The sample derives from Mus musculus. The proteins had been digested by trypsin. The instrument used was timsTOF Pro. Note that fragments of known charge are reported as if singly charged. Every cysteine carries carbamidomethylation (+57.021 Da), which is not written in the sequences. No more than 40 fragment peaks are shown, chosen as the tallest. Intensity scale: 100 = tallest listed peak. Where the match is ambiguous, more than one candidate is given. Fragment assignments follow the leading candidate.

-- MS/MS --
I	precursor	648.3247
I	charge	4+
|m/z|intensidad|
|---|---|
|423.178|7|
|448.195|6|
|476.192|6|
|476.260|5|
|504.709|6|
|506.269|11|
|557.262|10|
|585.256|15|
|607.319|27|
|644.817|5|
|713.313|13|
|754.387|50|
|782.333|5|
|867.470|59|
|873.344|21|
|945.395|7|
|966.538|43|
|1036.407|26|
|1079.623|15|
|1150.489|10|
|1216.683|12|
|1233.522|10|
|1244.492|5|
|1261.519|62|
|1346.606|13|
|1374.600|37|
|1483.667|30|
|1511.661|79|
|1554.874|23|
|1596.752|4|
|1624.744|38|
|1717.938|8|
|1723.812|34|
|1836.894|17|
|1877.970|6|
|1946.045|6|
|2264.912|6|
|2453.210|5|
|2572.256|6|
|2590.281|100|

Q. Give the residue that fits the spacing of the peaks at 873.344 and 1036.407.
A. The gap is 163.063, which matches tyrosine (Y), residue mass 163.063.

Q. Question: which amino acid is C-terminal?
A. Arginine, symbol R.

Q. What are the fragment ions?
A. y4 at 506.269, y5 at 607.319, y6 at 754.387, y7 at 867.470, y8 at 966.538, y9 at 1079.623, y10 at 1216.683, y13 at 1554.874, y14 at 1717.938, y15 at 1877.970, y19 at 2453.210, b3 at 448.195, b4 at 585.256, b5 at 713.313, b6 at 873.344, b7 at 1036.407, b9 at 1261.519, b10 at 1374.600, b11 at 1511.661, b12 at 1624.744, b13 at 1723.812, b14 at 1836.894, b9-17 at 1244.492, a4 at 557.262, a9 at 1233.522, a10 at 1346.606, a11 at 1483.667, a12 at 1596.752, prec at 2590.281, int. PQLH at 476.260

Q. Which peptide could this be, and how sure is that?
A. HYFHQCYPQLHIVLFTSFPR (firm, 99%)

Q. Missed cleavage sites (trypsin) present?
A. The peptide contains none.

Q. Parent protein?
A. Guanine nucleotide-binding protein-like 1 (Gnl1, P36916), residues 240 to 259.

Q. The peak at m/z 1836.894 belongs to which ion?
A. m/z 1836.894, ion b14, the first 14 residues (HYFHQCYPQLHIVL), charge 1+.

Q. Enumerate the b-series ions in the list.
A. b3, b4, b5, b6, b7, b9, b10, b11, b12, b13 and b14.